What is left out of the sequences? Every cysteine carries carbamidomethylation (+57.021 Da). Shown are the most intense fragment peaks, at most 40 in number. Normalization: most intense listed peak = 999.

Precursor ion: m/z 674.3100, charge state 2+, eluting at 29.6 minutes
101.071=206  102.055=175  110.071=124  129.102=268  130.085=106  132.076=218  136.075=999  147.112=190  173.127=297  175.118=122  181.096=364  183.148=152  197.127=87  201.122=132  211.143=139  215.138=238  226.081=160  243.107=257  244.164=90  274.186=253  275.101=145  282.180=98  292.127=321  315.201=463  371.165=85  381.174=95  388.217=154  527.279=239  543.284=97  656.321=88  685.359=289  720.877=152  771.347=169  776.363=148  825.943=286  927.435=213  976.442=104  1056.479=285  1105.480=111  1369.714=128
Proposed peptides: {"YQEGVDEPDPAK": "high, 99%"}
Mods: none; Monoisotopic mass: 1346.5990 Da; Mass error: +4.8 ppm; Explained intensity: 50%; Protein: Interferon regulatory factor 5 (IRF5, A0A671UDC3); Location: 67-78; Order not fixed by the main ion series: Y1-Q2, G4-V5, P8-D9, P10-A11
Peak assignments:
| m/z | ion |
|---|---|
| 136.075 | imm. Y |
| 315.201 | y3 |
| 292.127 | b2 |
| 1056.479 | y10 |
| 129.102 | y1-H2O |
| 527.279 | y5 |
| 927.435 | y9 |
| 101.071 | imm. Q |
| 147.112 | y1 |
| 102.055 | imm. E |
| 771.347 | y7 |
| 275.101 | b2-NH3 |
| 201.122 | y2-NH3 |
| 130.085 | y1-NH3 |
| 381.174 | int. PDPA |
| 656.321 | y6 |

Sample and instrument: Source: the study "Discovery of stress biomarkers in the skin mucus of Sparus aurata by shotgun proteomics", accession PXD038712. Source organism: Sparus aurata. The sample: material: skin mucus; treatment: hypoxia. Proteins were subjected to digestion with trypsin. Instrument: Q Exactive.